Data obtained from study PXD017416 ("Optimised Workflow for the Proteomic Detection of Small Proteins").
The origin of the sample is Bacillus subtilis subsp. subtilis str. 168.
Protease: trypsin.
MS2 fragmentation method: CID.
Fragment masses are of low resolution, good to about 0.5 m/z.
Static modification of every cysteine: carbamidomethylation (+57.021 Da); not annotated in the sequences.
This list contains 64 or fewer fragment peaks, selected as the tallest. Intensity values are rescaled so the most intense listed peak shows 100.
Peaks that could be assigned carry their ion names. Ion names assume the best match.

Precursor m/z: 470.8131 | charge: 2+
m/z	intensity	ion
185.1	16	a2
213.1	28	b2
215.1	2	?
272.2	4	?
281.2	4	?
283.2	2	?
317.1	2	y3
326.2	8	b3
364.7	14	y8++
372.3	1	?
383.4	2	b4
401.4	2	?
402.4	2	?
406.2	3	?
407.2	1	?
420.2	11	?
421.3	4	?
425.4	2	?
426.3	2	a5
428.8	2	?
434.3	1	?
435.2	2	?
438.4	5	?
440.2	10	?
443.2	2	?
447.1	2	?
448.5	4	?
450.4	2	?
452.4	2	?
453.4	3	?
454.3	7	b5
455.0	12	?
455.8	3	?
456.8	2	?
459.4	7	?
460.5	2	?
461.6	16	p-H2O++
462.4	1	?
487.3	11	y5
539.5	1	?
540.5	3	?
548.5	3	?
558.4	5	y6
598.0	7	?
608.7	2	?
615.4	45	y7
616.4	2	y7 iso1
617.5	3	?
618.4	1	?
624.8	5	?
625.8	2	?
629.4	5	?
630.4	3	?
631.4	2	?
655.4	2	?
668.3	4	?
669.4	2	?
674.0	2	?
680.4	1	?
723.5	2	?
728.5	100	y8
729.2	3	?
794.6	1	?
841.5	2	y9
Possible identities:
* VLIGAGLVAK 99%
Elemental formula: C44H81N11O11; Theoretical neutral mass: 939.6117 Da; Mass error: -0.1 ppm; Bond coverage: 6 of 9; Observed mass: 939.612 Da; Stretches of unproven order: G6-L7, V8-K10